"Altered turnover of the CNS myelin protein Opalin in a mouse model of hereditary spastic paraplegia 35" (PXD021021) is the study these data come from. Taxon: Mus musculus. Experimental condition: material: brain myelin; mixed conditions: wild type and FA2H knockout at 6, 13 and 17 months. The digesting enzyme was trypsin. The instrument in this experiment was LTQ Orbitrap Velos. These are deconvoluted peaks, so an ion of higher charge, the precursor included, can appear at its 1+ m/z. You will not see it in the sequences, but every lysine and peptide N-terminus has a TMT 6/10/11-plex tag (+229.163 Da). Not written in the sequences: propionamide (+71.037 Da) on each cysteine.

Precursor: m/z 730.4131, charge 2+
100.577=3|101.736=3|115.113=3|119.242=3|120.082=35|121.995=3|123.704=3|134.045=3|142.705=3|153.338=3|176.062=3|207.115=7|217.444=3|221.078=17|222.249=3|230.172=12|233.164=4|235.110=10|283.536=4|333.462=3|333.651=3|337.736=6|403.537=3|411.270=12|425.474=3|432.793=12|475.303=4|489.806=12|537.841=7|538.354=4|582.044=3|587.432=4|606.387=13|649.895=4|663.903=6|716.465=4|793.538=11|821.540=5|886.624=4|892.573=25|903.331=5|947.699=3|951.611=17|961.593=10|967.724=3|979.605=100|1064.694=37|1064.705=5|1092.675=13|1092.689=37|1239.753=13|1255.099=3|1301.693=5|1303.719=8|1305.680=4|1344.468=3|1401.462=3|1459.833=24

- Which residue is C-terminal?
  That is aspartate (D).

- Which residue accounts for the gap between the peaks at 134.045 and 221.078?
  The two peaks differ by 87.033; this matches serine (S), residue mass 87.032.

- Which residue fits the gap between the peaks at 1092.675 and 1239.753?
  A gap of 147.078 fits phenylalanine (F), residue mass 147.068.

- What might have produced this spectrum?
  KSFASLFSD
Conf.: 99%

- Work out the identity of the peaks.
  b(5)	979.605
a(6)	1064.694
immonium F	120.082
b(4)	892.573
p	1459.833
y(2)	221.078
a(5)	951.611
b(6)	1092.675
b(7)	1239.753
tag ion	230.172
a(3)	793.538
b(5)-18	961.593
internal SF	235.110
b(6)-18^2	537.841
internal SF-28	207.115
b(8)^2	663.903
b(3)	821.540
b(1)	587.432
y(1)	134.045

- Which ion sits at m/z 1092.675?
  The ion observed at m/z 1092.675 is b(6). It represents the first 6 residues (KSFASL), charge 1+.